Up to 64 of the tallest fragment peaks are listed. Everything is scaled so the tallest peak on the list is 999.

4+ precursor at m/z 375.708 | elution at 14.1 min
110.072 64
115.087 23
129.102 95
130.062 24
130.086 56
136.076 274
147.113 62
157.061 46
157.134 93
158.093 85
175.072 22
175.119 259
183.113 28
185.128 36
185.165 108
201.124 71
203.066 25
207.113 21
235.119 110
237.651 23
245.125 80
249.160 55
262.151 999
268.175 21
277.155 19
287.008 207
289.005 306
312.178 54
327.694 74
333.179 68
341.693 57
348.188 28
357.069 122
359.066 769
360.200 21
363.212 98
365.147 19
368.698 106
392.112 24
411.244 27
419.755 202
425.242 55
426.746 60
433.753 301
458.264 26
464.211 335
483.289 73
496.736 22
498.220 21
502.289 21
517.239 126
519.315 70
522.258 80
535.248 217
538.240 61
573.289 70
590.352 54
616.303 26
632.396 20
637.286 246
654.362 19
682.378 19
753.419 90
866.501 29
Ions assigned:
| m/z | ion |
|---|---|
| 175.119 | y1 |
| 262.151 | y2 |
| 464.211 | y4 |
| 535.248 | y5 |
| 519.315 | b4 |
| 682.378 | b5 |
| 341.693 | b5^2 |
| 753.419 | b6 |
| 866.501 | b7 |
| 433.753 | b7^2 |
| 483.289 | b8^2 |
| 158.093 | y1-17 |
| 245.125 | y2-17 |
| 517.239 | y5-18 |
| 616.303 | y6-18 |
| 268.175 | b2-17 |
| 502.289 | b4-17 |
| 333.179 | b5-17^2 |
| 368.698 | b6-17^2 |
| 425.242 | b7-17^2 |
| 157.134 | int(AI-28) |
| 175.072 | int(SD-28) |
| 185.128 | int(AI) |
| 203.066 | int(SD) |
| 235.119 | int(PH) |
| 110.072 | Imm-H |
| 136.076 | Imm-Y |
Suggested sequence: KRPHYAIVASDSR
Confidence: 0.99
Mods: none
Chemical formula: C65H106N22O19
Explained intensity: 53%
Backbone bonds with an ion: 8 of 12
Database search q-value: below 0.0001
Taxon: Paracoccus denitrificans

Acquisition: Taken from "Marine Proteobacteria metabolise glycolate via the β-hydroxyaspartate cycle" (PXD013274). Source organism: Paracoccus denitrificans PD1222. Sample details: strain: PD1222; material: cells; time: mid-exponential phase; extract: SDS lysate, tryptic peptides (SP3). Digestion protease: trypsin. Acquisition instrument: Q Exactive.